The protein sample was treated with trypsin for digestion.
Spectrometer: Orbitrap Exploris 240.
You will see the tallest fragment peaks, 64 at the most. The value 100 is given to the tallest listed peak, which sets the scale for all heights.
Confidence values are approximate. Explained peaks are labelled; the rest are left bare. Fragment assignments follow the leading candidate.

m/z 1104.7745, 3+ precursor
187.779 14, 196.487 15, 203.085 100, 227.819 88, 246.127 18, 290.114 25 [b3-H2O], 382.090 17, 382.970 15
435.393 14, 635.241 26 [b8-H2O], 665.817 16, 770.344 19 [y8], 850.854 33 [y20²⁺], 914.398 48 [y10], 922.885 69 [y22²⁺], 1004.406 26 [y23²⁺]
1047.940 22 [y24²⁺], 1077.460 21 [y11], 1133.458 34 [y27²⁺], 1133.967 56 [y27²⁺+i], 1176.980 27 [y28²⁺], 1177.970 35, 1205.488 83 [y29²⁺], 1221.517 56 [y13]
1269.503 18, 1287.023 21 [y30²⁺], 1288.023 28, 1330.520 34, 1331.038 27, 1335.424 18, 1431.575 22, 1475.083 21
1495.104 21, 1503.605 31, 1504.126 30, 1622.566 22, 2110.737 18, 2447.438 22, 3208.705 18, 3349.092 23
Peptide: GSYGSGGSSYGSGGGSYGSGGGGGGHGSYGSGSSSGGYR
Match probability: 0.90
Chemical formula: C133H186N44O57; Calculated mass: 3311.3008 Da; Species: Homo sapiens; Observed mass: 3311.302 Da